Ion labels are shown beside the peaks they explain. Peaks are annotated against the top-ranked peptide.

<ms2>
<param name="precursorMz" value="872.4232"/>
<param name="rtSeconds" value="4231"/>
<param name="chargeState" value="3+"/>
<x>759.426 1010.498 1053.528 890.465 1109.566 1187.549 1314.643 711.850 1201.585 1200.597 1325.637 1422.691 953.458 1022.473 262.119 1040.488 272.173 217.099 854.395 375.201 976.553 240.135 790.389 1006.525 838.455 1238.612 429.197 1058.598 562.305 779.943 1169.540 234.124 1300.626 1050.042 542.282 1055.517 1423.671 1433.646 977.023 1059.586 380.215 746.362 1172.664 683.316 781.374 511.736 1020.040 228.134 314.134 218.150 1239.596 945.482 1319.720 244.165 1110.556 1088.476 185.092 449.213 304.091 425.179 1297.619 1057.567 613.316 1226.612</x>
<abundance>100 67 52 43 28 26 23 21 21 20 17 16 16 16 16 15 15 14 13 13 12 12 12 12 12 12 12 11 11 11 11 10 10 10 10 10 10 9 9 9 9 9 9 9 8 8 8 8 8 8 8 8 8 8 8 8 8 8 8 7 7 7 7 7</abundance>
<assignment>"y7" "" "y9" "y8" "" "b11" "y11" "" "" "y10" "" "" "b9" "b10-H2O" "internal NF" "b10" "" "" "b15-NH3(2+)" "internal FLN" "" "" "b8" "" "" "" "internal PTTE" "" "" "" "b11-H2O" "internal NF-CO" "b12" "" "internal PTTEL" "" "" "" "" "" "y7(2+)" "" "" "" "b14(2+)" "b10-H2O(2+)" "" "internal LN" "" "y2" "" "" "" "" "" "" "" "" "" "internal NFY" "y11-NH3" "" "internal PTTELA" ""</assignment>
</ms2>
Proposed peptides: {"VPHGGVENYSFLNFYMPTTELAK isolated at M+1": "90%"}
PTMs: none
Chemical formula: C121H176N28O35S
Calculated monoisotopic mass: 2613.2574 Da
Share of listed intensity explained: 50%
Backbone bonds with an ion: 10 of 22
Observed mass: 2614.248 Da (M+1 peak)
Residues whose order the peaks leave open: V1-N8, P17-L21, A22-K23

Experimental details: Sample from Maribacter sp. MAR_2009_72. The sample: strain: MAR_2009_72 (DSM 29384); material: cells; medium: HaHa_100V with 0.3 g/L casamino acids; treatment: galactose; dose: 2 g/L; time: harvest at OD600 0.25. Proteins were proteolysed with trypsin. Which instrument and fragmentation? Q Exactive HF and HCD.